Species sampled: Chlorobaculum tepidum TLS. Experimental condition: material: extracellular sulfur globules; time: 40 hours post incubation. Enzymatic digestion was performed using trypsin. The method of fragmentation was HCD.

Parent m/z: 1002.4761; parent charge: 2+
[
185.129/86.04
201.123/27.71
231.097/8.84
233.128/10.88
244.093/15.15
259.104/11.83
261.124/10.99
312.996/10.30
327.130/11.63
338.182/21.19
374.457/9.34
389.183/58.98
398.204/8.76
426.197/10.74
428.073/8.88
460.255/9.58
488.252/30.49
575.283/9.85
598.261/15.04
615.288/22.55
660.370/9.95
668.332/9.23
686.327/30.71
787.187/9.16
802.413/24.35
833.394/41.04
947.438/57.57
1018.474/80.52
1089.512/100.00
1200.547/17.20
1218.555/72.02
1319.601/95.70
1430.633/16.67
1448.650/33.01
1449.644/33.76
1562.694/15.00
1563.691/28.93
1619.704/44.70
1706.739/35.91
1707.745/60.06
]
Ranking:
#1 ALLSGNETEAANFANYYR	near certain, 99%
Modifications: none; Calculated mass: 2002.9385 Da; Explained intensity: 78%; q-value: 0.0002; Taxon: Chlorobaculum tepidum; Residues whose order the peaks leave open: A1-L2, N15-Y16, Y17-R18
Annotated peaks:
[
185.129/86.04 "b2"
201.123/27.71 "internal LS"
231.097/8.84 "internal ET"
233.128/10.88 "none"
244.093/15.15 "internal NE"
259.104/11.83 "internal SGN"
261.124/10.99 "none"
312.996/10.30 "none"
327.130/11.63 "none"
338.182/21.19 "y2"
374.457/9.34 "none"
389.183/58.98 "none"
398.204/8.76 "none"
426.197/10.74 "none"
428.073/8.88 "none"
460.255/9.58 "none"
488.252/30.49 "none"
575.283/9.85 "none"
598.261/15.04 "y4-NH3"
615.288/22.55 "y4"
660.370/9.95 "none"
668.332/9.23 "b7-NH3"
686.327/30.71 "y5"
787.187/9.16 "none"
802.413/24.35 "none"
833.394/41.04 "y6"
947.438/57.57 "y7"
1018.474/80.52 "y8"
1089.512/100.00 "y9"
1200.547/17.20 "y10-H2O"
1218.555/72.02 "y10"
1319.601/95.70 "y11"
1430.633/16.67 "y12-H2O"
1448.650/33.01 "y12"
1449.644/33.76 "y12 M+1"
1562.694/15.00 "y13"
1563.691/28.93 "none"
1619.704/44.70 "y14"
1706.739/35.91 "y15"
1707.745/60.06 "y15 M+1"
]